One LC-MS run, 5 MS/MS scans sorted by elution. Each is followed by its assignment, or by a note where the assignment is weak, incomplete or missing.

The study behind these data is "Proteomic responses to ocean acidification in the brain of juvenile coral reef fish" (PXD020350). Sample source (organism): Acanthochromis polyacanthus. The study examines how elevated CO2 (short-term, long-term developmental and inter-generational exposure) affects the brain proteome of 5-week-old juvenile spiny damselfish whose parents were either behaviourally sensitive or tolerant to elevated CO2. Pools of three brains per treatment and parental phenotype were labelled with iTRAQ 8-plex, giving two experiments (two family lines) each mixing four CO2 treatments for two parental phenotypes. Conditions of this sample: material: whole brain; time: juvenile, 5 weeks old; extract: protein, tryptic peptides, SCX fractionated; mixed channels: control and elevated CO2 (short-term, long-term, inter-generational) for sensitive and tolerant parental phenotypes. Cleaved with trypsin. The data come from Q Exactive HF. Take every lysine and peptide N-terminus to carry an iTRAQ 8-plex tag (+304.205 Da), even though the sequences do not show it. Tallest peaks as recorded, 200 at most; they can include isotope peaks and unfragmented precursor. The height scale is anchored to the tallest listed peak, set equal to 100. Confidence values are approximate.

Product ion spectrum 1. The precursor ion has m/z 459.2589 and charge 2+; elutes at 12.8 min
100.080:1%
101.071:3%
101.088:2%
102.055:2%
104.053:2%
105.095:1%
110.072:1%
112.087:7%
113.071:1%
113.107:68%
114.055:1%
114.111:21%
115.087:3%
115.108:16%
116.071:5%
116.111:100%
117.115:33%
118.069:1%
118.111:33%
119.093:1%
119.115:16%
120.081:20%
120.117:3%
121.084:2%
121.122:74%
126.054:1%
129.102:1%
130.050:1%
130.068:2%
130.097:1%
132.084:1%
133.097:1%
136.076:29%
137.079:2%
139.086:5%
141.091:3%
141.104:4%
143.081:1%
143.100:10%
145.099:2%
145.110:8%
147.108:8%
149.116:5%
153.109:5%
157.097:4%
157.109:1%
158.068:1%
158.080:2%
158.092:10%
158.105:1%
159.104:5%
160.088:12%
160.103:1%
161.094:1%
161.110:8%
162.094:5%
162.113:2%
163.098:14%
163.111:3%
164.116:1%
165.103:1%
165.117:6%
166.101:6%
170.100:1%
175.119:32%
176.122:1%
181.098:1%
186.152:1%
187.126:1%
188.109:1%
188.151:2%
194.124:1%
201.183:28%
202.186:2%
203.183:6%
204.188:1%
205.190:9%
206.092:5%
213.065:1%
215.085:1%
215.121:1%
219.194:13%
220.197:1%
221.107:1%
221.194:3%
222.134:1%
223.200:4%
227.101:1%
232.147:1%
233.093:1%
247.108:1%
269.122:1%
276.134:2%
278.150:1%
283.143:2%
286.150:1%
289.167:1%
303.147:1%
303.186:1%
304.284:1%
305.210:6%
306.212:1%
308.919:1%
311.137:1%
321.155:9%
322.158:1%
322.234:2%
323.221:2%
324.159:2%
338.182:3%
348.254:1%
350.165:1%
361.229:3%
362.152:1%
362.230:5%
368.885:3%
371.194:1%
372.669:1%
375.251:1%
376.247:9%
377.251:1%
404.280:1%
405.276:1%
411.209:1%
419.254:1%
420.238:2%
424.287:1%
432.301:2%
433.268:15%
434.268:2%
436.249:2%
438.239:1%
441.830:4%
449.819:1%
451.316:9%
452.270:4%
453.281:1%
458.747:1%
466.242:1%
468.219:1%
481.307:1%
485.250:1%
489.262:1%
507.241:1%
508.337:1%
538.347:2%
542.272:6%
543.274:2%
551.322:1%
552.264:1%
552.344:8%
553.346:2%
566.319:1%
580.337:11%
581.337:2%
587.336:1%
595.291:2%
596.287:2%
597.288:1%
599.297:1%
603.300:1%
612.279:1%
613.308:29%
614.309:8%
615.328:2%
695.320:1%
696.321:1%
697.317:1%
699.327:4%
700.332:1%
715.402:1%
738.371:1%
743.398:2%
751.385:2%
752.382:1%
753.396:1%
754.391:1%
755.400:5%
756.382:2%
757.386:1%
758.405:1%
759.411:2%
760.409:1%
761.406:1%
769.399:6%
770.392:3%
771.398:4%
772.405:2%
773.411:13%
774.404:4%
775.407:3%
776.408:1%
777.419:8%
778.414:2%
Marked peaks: none
Best match: none found

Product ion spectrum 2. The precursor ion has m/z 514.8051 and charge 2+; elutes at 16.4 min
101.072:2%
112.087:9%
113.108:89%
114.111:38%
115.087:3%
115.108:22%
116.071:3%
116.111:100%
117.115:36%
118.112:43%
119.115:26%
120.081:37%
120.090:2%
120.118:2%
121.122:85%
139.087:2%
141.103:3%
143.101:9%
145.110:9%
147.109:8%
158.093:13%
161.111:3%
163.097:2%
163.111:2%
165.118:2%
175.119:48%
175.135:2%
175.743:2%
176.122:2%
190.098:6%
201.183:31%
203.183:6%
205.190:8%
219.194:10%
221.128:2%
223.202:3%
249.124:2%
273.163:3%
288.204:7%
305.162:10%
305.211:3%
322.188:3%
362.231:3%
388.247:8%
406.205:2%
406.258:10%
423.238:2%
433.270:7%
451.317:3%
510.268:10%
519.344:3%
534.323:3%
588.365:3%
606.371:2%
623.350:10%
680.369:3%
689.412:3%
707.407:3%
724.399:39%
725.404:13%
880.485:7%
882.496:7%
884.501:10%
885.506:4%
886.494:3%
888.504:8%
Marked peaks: none
Best match: not identified

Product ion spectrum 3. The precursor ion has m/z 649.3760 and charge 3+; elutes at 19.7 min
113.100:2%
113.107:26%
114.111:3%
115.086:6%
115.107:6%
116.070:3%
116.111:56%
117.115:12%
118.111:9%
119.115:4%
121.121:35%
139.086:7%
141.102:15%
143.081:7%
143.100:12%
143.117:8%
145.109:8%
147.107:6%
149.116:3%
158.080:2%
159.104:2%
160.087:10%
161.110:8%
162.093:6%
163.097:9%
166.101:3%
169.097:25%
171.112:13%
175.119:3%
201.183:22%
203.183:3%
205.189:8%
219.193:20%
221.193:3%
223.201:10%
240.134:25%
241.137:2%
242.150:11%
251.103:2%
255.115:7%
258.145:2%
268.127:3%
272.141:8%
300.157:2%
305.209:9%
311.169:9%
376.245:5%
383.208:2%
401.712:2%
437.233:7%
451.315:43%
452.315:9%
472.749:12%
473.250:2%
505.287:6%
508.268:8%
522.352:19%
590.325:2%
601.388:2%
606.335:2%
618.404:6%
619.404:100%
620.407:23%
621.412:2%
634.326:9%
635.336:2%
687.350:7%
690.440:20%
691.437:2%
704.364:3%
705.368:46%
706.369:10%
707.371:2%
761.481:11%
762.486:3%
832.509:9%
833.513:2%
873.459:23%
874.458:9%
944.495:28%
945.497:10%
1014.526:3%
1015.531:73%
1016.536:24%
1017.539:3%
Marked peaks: none
Best match: unidentified

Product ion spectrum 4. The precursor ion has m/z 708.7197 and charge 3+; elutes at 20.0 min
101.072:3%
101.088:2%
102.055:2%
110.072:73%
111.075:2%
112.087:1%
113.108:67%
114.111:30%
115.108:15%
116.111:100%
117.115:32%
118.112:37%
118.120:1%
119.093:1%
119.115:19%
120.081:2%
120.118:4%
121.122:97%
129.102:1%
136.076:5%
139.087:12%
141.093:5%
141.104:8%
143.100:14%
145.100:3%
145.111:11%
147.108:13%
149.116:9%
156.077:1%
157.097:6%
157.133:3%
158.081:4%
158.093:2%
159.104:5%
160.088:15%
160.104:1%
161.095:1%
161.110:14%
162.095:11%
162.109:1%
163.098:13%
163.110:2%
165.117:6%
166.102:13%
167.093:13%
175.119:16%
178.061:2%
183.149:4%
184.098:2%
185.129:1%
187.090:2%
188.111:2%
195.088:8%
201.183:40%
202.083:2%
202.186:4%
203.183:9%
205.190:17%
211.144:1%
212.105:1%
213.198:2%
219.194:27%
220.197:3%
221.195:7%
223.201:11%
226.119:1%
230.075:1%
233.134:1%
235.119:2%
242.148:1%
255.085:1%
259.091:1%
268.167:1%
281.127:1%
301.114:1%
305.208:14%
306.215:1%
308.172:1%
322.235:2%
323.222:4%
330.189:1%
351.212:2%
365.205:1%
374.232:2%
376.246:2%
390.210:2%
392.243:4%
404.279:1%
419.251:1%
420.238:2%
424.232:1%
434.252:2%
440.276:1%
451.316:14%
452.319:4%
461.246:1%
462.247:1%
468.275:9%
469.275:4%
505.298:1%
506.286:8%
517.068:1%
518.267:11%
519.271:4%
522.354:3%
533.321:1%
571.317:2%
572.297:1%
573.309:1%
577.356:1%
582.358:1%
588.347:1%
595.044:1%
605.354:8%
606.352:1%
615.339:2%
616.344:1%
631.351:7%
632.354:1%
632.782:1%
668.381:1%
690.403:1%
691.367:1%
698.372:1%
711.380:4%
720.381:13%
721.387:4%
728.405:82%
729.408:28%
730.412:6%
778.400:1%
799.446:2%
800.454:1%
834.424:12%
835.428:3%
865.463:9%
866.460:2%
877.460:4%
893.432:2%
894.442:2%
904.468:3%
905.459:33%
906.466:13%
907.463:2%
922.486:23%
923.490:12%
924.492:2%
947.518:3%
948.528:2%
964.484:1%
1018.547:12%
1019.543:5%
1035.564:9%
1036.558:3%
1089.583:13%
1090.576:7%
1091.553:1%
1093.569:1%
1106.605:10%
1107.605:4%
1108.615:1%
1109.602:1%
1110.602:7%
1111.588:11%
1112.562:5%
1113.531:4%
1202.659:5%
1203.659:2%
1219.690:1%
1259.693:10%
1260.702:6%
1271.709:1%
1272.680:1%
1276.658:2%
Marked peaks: [(110.07, "H immonium"), (111.08, "H immonium isotope"), (112.09, "R-NH3 immonium"), (113.11, "reporter ion"), (114.11, "reporter ion"), (115.11, "reporter ion"), (116.11, "reporter ion"), (117.12, "reporter ion"), (118.11, "reporter ion"), (118.12, "reporter ion"), (119.12, "reporter ion"), (120.12, "reporter ion"), (121.12, "reporter ion"), (157.13, "internal-AI-CO"), (158.09, "y1-NH3+"), (167.09, "internal-GH-CO"), (175.12, "y1+"), (183.15, "internal-PL-CO"), (185.13, "internal-AI"), (195.09, "internal-GH"), (211.14, "internal-PL"), (235.12, "internal-HP"), (242.15, "internal-GAI"), (268.17, "internal-PLG"), (308.17, "internal-IGH"), (390.21, "y4+"), (392.24, "b1+"), (424.23, "y9-H2O++"), (461.25, "y5+"), (506.29, "b2+"), (518.27, "y6+"), (519.27, "y6+ isotope"), (577.36, "a3+"), (605.35, "b3+"), (606.35, "b3+ isotope"), (631.35, "y7+"), (632.35, "y7+ isotope"), (711.38, "y8-NH3+"), (728.41, "y8+"), (729.41, "y8+ isotope"), (730.41, "y8+ 2nd isotope"), (865.46, "y9+"), (866.46, "y9+ isotope"), (904.47, "b7+"), (905.46, "y10-NH3+"), (906.47, "y10-NH3+ isotope"), (907.46, "y10-NH3+ 2nd isotope"), (922.49, "y10+"), (923.49, "y10+ isotope"), (924.49, "y10+ 2nd isotope"), (1018.55, "y11-NH3+"), (1019.54, "y11-NH3+ isotope"), (1035.56, "y11+"), (1089.58, "y12-NH3+"), (1106.61, "y12+"), (1107.61, "y12+ isotope"), (1108.62, "y12+ 2nd isotope"), (1202.66, "y13-NH3+"), (1203.66, "y13-NH3+ isotope"), (1219.69, "y13+")]
Best match: SNVNGGAIAIGHPLGASGAR via the M+1 peak
How sure: fairly confident
Other possibilities: n/a
Elemental formula: C83[13C]7H151N30[15N]O28
Monoisotopic mass: 2122.1550 Da
Matched intensity: 62%
Backbone bonds with an ion: 14 of 19

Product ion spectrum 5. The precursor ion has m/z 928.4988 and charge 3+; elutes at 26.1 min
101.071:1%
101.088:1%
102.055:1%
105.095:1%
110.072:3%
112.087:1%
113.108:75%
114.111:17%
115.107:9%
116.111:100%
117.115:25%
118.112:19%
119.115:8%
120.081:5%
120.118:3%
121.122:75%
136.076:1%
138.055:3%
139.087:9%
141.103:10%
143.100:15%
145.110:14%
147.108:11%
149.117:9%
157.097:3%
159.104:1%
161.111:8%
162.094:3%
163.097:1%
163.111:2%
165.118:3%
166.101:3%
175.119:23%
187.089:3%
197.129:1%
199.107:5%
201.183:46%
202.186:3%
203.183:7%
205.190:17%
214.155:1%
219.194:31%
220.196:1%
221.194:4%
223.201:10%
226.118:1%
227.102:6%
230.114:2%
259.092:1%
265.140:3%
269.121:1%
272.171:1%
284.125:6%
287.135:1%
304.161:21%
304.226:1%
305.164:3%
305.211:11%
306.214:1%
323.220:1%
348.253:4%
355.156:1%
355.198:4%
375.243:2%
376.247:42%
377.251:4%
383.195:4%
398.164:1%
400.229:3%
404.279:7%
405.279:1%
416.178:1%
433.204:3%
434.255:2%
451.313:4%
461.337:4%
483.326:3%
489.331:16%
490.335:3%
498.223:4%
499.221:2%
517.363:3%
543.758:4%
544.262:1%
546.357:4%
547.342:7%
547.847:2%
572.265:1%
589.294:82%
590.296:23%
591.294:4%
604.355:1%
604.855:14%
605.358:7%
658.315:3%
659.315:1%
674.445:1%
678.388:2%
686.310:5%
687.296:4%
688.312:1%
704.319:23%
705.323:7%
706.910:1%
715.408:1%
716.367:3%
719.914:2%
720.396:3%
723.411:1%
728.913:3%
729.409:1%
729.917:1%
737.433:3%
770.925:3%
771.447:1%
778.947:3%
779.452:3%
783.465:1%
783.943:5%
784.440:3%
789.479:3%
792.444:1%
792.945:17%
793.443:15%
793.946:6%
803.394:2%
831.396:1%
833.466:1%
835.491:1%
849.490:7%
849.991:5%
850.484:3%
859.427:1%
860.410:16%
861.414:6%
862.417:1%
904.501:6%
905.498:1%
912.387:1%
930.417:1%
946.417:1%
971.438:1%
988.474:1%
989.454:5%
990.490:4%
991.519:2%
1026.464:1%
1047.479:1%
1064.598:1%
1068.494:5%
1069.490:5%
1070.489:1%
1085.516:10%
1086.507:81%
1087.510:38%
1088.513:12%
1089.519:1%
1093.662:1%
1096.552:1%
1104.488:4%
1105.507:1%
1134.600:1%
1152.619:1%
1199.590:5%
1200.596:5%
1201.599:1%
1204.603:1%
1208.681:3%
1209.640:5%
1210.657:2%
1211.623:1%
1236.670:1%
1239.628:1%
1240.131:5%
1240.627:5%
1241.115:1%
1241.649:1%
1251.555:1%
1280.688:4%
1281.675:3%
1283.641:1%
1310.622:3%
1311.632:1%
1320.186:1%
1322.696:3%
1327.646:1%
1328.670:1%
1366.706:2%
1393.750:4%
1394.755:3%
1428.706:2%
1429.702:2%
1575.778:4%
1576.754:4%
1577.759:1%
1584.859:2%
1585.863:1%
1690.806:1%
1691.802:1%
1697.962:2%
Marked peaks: none
Best match: no peptide assigned
Part of the spectrum fits: AIGKDDFTQIPEGVNGVEER/3 at m/z 928.16, with y1+ 175.12, y2+ 304.16, y3+ 433.20, b2+ 489.33, b3+ 546.36, y5+ 589.29, y8+ 859.43, y9+ 988.47, y10+ 1085.52, b10+ 1697.96